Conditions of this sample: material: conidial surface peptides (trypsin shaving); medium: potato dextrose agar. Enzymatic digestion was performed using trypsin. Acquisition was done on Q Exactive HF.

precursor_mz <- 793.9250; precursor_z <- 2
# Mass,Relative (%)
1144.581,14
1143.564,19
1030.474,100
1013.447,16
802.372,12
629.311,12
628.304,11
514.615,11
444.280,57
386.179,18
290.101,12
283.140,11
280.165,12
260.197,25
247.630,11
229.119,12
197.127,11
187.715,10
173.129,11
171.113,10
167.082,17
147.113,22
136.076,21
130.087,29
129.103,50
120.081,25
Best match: RNDELSSIDLPSLK
Posterior probability: 99%
PTMs: none; Elemental formula: C67H115N19O25; Calculated mass: 1585.8312 Da; Share of listed intensity explained: 66%; Cleavages seen: 7 of 13
Fragment ions:
m/z 129.103: y1-H2O
m/z 130.087: y1-NH3
m/z 147.113: y1
m/z 229.119: internal ID
m/z 260.197: y2
m/z 386.179: b3
m/z 444.280: y4
m/z 628.304: b5
m/z 802.372: b7
m/z 1013.447: b9-NH3
m/z 1030.474: b9
m/z 1143.564: b10